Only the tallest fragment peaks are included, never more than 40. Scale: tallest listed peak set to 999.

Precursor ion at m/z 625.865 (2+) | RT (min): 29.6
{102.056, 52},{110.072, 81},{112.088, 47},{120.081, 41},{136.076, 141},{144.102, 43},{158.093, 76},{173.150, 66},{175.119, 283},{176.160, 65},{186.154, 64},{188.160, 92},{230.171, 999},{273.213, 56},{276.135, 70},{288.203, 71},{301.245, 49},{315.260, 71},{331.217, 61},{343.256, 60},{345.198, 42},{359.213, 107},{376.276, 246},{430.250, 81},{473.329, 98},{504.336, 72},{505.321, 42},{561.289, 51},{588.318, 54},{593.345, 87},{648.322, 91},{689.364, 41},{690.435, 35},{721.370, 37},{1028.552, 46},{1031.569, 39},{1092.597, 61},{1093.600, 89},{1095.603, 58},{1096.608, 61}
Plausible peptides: {"(tmt)-EAMSVQK(tmt)": 0.99}
Modified residues: a TMT 6/10/11-plex tag on the N-terminus and a TMT 6/10/11-plex tag on K7; Molecular formula: C48[13C]8H97N11[15N]2O16S; Monoisotopic mass: 1249.7106 Da; Matched intensity: 46%; Cleavages seen: 6 of 6; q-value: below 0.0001; Protein: NADP-dependent malic enzyme, mitochondrial (Me3, Q8BMF3); Species: Mus musculus
Fragment assignments: cleaved tag 230.171 | y1 376.276 | b1 359.213 | b4 648.322 | b2 430.250 | y2 504.336 | a1 331.217 | imm. E 102.056 | b3 561.289 | y4 690.435

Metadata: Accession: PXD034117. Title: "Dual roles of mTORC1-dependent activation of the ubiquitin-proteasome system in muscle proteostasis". The biological source of the sample is Mus musculus. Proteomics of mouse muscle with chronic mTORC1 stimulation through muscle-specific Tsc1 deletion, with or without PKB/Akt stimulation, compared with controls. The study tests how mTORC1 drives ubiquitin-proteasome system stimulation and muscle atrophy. Conditions of this sample: material: skeletal muscle. Enzyme: trypsin. MS instrument: Q Exactive HF.